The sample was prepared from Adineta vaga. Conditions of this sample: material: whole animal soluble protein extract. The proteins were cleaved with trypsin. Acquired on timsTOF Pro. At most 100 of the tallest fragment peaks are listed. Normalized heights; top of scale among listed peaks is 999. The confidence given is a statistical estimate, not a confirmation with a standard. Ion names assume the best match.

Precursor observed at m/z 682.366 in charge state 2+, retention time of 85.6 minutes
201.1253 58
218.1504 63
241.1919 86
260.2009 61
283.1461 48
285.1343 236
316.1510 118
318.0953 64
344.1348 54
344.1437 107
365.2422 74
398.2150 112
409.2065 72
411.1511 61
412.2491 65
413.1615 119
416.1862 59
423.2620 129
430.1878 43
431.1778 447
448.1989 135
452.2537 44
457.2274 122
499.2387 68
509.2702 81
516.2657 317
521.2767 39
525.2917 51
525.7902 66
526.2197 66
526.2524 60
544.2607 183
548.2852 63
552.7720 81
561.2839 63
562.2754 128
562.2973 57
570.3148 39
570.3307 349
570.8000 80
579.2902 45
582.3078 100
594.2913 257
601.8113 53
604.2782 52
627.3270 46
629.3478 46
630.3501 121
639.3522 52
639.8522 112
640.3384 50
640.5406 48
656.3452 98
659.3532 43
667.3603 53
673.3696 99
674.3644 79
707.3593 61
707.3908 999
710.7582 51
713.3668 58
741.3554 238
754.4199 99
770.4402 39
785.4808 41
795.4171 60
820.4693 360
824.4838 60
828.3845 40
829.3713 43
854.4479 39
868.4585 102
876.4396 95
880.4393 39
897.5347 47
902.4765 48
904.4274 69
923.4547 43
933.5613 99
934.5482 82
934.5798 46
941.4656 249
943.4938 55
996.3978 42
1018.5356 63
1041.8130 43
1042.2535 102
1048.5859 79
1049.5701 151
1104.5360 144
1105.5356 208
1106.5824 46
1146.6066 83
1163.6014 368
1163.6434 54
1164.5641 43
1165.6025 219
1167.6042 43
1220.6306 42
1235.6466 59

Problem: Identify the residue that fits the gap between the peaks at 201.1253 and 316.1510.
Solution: The spacing of 115.0257 matches aspartate (D), whose residue mass is 115.0269.

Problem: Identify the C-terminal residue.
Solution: The residue is lysine (K).

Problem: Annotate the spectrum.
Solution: y2 at 260.20, y3 at 423.26, y4 at 570.33, y5 at 707.39, y6 at 820.47, y7 at 933.56, y8 at 1048.59, y9 at 1163.60, y9²⁺ at 582.31, b2 at 201.13, b3 at 316.15, b4 at 431.18, b5 at 544.26, b8 at 941.47, b9 at 1104.54, b9²⁺ at 552.77, b4-H2O at 413.16, b5-H2O at 526.25, b8-H2O at 923.45, a5 at 516.27, parent-H2O²⁺ at 673.37, internal-LDD at 344.14, internal-HFY at 448.20, internal-LDDL at 457.23, internal-IHFY at 561.28

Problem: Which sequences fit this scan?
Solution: SLDDLIHFYLK - firm, 99%

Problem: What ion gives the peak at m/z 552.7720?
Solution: The peak at m/z 552.7720 is the ion b9²⁺, which here means the first 9 residues (SLDDLIHFY), charge 2+.

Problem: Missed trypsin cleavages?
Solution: No missed sites.

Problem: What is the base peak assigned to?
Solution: mz=707.3908; ion=y5; description=the last 5 residues (HFYLK), charge 1+

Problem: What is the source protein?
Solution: protein-tyrosine-phosphatase (XAT740_LOCUS23775, A0A814WIV8, Adineta ricciae), residues 657 to 667 (not unique: other genes encoding it, 7).